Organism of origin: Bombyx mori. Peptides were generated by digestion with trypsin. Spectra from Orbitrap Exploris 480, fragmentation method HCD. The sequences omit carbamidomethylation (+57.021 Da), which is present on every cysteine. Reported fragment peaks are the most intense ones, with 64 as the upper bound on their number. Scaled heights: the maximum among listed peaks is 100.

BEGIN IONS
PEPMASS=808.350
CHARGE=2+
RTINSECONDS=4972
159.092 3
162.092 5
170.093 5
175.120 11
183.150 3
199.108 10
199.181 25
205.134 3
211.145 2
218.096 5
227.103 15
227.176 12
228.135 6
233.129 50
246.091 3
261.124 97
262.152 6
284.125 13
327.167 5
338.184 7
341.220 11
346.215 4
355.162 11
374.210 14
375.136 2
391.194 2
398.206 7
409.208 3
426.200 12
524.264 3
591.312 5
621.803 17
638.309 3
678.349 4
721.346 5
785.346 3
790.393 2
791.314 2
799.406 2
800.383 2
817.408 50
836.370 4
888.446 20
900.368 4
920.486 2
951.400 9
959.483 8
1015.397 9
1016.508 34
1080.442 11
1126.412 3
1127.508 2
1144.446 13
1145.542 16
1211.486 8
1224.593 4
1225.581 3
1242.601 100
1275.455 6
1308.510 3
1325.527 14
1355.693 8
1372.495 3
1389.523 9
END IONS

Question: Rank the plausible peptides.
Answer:
- ILNMEDDM[Oxidation]NWYR 99%

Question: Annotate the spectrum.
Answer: 159.092 is W immonium; 175.120 is y1; 199.181 is a2; 227.176 is b2; 338.184 is y2; 341.220 is b3; 524.264 is y3; 638.309 is y4; 721.346 is y5-CH4SO; 785.346 is y5; 836.370 is y6-CH4SO; 900.368 is y6; 951.400 is y7-CH4SO; 1015.397 is y7; 1080.442 is y8-CH4SO; 1144.446 is y8; 1211.486 is y9-CH4SO; 1325.527 is y10-CH4SO; 1372.495 is y10-NH3; 1389.523 is y10

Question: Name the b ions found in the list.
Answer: b2 and b3.

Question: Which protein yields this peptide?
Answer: DRK (DRK, F2XHI6), residues 27 to 38.

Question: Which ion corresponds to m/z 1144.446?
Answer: m/z 1144.446 represents y8, namely the last 8 residues (EDDMNWYR), charge 1+.